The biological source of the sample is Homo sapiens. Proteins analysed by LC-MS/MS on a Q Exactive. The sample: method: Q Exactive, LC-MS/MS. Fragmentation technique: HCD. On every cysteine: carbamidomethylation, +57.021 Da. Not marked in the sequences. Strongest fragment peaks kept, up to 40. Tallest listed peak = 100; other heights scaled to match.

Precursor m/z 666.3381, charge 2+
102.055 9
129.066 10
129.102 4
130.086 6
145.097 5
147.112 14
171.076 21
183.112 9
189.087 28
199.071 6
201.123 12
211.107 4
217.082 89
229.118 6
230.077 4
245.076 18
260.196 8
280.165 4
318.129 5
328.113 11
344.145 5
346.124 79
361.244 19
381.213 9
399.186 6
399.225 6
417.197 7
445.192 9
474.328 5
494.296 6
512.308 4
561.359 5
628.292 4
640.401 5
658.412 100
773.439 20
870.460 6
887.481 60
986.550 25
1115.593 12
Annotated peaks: 147.112 y(1) | 260.196 y(2) | 361.244 y(3) | 474.328 y(4) | 561.359 y(5) | 658.412 y(6) | 773.439 y(7) | 887.481 y(8) | 986.550 y(9) | 1115.593 y(10) | 217.082 b(2) | 346.124 b(3) | 445.192 b(4) | 129.102 y(1)-18 | 130.086 y(1)-17 | 640.401 y(6)-18 | 870.460 y(8)-17 | 199.071 b(2)-18 | 328.113 b(3)-18 | 189.087 a(2) | 318.129 a(3) | 417.197 a(4) | 183.112 internal-SL-18 | 201.123 internal-SL | 211.107 internal-EV-18 | 229.118 internal-EV | 230.077 internal-ND | 245.076 internal-DE | 344.145 internal-DEV | 399.225 internal-PSLT | 512.308 internal-PSLTI | 102.055 imm. E
Putative peptide: TDEVNDPSLTIK (99%)
Modified residues: none | Calculated mass: 1330.6616 Da | Precursor error: +0.0 ppm | Matched intensity: 90% | Bonds covered: 10 of 11 | From protein: Cytochrome c oxidase subunit 2 (MT-CO2, P00403) | Protein positions: 87-98 | Species: Homo sapiens | Order not fixed by the main ion series: T1-D2